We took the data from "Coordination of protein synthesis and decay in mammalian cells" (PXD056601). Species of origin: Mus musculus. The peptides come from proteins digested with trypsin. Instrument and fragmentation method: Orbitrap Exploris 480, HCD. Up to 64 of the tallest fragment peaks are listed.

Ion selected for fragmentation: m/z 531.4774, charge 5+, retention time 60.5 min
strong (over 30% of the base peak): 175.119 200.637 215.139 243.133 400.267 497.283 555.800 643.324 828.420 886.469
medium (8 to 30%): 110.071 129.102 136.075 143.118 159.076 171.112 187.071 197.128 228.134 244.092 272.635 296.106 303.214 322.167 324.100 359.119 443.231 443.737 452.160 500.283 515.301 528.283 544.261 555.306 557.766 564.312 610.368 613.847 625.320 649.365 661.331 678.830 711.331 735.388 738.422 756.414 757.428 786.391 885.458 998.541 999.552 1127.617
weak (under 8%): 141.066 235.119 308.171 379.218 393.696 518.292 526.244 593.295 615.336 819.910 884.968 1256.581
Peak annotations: y3 = 400.267; y3^2+ = 200.637; y4-H2O = 497.283; y9-NH3^2+ = 555.800; y1 = 175.119; y15^2+ = 828.420; b2 = 243.133; y7 = 886.469; b8 = 885.458; y13^2+ = 735.388; y9^2+ = 564.312; y8^2+ = 500.283; y8 = 999.552; internal GE = 187.071; internal PHHTA = 544.261; y6 = 757.428; y9-H2O^2+ = 555.306; b13^2+ = 678.830; y9 = 1127.617; y11^2+ = 649.365; Imm-H = 110.071; internal EN = 244.092; y10^2+ = 613.847; y7^2+ = 443.737; y2 = 303.214; internal GE-CO = 159.076; b8^2+ = 443.231; internal AV-CO = 143.118; internal GEGD = 359.119; internal AV = 171.112; b10^2+ = 528.283; b7 = 786.391; b9 = 998.541; internal VQ = 228.134; internal PH = 235.119; b7^2+ = 393.696; y16^2+ = 884.968; y6^2+ = 379.218; y15-NH3^2+ = 819.910
Candidate: IEPHHTAVLGEGDAVQLENKDPKR, probability 99%
Elemental formula: C114H185N35O38
Monoisotopic mass: 2652.3620 Da
Matched intensity: 69%
From protein: Pirin (Pir, Q9D711)
Taxon: Mus musculus
Observed mass: 2652.351 Da